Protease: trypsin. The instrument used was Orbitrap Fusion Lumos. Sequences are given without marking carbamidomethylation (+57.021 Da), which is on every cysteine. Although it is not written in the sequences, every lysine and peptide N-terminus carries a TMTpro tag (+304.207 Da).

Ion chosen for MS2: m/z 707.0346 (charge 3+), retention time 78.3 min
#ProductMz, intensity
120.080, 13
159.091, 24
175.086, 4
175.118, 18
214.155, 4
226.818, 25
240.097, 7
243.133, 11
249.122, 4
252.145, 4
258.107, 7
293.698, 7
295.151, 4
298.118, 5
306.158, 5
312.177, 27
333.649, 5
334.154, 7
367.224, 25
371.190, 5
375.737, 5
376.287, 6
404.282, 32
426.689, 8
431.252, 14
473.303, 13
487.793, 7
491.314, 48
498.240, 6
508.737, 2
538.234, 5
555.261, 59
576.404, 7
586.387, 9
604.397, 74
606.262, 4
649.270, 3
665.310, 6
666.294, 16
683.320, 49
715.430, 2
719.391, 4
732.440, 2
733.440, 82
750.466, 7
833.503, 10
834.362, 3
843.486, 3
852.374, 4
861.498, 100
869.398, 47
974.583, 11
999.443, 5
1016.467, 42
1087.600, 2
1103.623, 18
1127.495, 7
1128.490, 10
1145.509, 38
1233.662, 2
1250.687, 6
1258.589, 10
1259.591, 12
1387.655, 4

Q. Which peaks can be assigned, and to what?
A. y1 +R 175.118, y2 +H 312.177, y4 +GE 498.240, y5 +G 555.261, y6 +Q 683.320, y7 +W 869.398, y8 +F 1016.467, y8++ 508.737, y9 +E 1145.509, y10 +I 1258.589, b1 +V 404.282, b2 +S 491.314, b3 +L 604.397, b4 +E 733.440, b5 +Q 861.498, b6 +I 974.583, b7 +E 1103.623, b8 +F 1250.687, y2-NH3 295.151, y5-NH3 538.234, y6-H2O 665.310, y6-NH3 666.294, y6-NH3++ 333.649, y7-NH3 852.374, y7-NH3++ 426.689, y8-NH3 999.443, y9-H2O 1127.495, y9-NH3 1128.490, b2-H2O 473.303, b3-H2O 586.387, b4-H2O 715.430, b5-H2O 843.486, b8-NH3 1233.662, a1 376.287, a3 576.404, a5 833.503, EQ-H2O internal 240.097, LE internal 243.133, EQ internal 258.107, FW-CO internal 306.158, FW internal 334.154, LEQ internal 371.190, imm(F) 120.080, imm(W) 159.091, y10 13C 1259.591

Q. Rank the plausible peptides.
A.
1. VSLEQIEFWQGGEHR | 0.99